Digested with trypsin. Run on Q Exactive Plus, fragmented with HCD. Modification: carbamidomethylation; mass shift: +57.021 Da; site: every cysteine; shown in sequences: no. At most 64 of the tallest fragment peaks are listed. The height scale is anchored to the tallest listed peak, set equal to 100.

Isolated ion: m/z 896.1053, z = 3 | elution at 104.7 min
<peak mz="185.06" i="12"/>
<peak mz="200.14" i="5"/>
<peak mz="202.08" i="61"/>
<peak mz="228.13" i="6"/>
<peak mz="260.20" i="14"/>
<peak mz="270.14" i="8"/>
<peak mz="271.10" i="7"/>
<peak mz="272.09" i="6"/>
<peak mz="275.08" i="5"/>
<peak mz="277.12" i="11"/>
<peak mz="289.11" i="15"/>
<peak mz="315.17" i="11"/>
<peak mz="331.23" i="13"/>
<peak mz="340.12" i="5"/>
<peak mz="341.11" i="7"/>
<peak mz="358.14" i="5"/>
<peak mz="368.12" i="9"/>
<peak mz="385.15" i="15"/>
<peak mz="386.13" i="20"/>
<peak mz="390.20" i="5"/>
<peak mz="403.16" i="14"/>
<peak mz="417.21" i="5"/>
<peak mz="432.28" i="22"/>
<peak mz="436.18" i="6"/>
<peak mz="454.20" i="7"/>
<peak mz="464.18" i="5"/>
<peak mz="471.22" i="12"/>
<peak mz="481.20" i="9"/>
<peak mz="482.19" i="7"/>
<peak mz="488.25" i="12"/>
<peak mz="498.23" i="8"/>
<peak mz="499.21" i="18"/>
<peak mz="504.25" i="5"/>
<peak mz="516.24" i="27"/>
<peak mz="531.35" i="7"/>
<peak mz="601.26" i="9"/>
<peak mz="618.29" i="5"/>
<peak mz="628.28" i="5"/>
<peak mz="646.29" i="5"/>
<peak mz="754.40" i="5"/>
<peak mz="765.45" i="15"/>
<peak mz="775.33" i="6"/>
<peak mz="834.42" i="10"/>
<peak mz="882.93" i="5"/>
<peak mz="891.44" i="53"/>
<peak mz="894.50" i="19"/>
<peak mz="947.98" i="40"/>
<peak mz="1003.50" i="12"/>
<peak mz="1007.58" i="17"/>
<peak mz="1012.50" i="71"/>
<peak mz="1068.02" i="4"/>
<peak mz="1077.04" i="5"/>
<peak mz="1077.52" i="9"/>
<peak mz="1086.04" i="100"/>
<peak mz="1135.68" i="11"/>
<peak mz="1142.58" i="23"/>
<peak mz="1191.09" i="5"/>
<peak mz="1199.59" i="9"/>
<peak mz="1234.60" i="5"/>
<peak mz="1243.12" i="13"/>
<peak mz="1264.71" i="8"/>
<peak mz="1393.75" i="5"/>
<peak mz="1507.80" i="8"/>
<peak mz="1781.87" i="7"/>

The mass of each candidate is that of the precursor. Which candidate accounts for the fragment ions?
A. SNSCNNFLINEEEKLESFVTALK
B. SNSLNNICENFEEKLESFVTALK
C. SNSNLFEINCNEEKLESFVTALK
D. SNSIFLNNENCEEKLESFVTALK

Option C: SNSNLFEINCNEEKLESFVTALK.

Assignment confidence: 99%
Peak assignments: 185.06 [b2-NH3], 200.14 [int. NL-CO], 202.08 [b2], 228.13 [int. NL], 260.20 [y2], 271.10 [b3-H2O], 272.09 [b3-NH3], 275.08 [int. NC], 277.12 [int. FE], 289.11 [b3], 315.17 [int. SNL], 331.23 [y3], 385.15 [b4-H2O], 386.13 [b4-NH3], 390.20 [int. LFE], 403.16 [b4], 432.28 [y4], 488.25 [a5], 498.23 [b5-H2O], 499.21 [b5-NH3], 504.25 [int. NLFE], 516.24 [b5], 531.35 [y5], 646.29 [b6-NH3], 754.40 [y13++], 765.45 [y7], 775.33 [b7-NH3], 834.42 [y14++], 882.93 [y15-NH3++], 891.44 [y15++], 894.50 [y8], 947.98 [y16++], 1003.50 [y17-H2O++], 1007.58 [y9], 1012.50 [y17++], 1077.04 [y18-H2O++], 1077.52 [y18-NH3++], 1086.04 [y18++], 1135.68 [y10], 1142.58 [y19++], 1191.09 [y20-NH3++], 1199.59 [y20++], 1234.60 [y21-NH3++], 1243.12 [y21++], 1264.71 [y11], 1393.75 [y12], 1507.80 [y13], 1781.87 [y15]